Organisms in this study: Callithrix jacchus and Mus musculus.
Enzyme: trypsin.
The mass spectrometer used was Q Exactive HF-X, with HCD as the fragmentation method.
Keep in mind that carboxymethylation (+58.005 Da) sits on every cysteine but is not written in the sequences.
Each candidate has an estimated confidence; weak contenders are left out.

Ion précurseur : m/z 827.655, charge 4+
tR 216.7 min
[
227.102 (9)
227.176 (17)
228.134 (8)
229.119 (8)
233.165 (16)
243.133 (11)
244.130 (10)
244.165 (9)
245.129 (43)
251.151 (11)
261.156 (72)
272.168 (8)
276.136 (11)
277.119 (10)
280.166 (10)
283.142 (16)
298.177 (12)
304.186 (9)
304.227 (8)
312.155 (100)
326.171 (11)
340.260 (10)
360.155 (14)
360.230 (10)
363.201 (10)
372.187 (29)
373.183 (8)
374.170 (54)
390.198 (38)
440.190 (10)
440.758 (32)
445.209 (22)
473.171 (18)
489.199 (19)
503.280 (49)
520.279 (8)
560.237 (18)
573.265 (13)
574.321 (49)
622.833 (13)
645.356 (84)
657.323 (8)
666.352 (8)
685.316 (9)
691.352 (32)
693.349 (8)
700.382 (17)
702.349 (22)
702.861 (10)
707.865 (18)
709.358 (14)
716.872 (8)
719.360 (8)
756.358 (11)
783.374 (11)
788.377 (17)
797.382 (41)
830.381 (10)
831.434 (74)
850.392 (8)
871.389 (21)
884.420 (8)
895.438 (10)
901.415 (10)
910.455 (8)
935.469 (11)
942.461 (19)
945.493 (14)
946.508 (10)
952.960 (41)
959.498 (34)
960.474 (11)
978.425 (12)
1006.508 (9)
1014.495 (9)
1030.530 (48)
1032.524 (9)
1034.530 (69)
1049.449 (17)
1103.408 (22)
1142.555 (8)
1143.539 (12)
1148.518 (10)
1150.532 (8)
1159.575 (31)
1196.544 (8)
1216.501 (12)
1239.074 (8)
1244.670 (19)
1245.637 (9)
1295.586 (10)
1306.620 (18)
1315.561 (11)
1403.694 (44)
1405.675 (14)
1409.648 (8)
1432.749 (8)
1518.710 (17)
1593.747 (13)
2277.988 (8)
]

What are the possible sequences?
LASGDKHPEVPISTCPVDPFEAQWAALENK (secure)

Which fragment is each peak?
| m/z | ion |
|---|---|
| 261.156 | y2 |
| 390.198 | y3 |
| 503.280 | y4 |
| 574.321 | y5 |
| 645.356 | y6 |
| 831.434 | y7 |
| 959.498 | y8 |
| 1030.530 | y9 |
| 1159.575 | y10 |
| 1306.620 | y11 |
| 1403.694 | y12 |
| 702.349 | y12++ |
| 1518.710 | y13 |
| 709.358 | b7 |
| 935.469 | b9 |
| 1034.530 | b10 |
| 1244.670 | b12 |
| 622.833 | b12++ |
| 666.352 | b13++ |
| 1432.749 | b14 |
| 716.872 | b14++ |
| 1593.747 | b15 |
| 797.382 | b15++ |
| 895.438 | b17++ |
| 952.960 | b18++ |
| 1239.074 | b23++ |
| 244.130 | y2-NH3 |
| 372.187 | y3-H2O |
| 942.461 | y8-NH3 |
| 1142.555 | y10-NH3 |
| 693.349 | y12-H2O++ |
| 691.352 | b7-H2O |
| 707.865 | b14-H2O++ |
| 788.377 | b15-H2O++ |
| 244.165 | a3 |
| 227.102 | PE internal |
| 229.119 | EV internal |
| 243.133 | LE internal |
| 245.129 | PF internal |
| 277.119 | FE internal |
| 280.166 | PIS-H2O internal |
| 298.177 | PIS internal |
| 312.155 | PVD internal |
| 326.171 | PEV internal |
| 360.155 | DPF internal |
| 374.170 | PFE internal |
| 445.209 | PFEA internal |
| 473.171 | CPVD internal |
| 489.199 | DPFE internal |
| 560.237 | PISTC internal |
| 573.265 | PFEAQ internal |
| 685.316 | PVDPFE internal |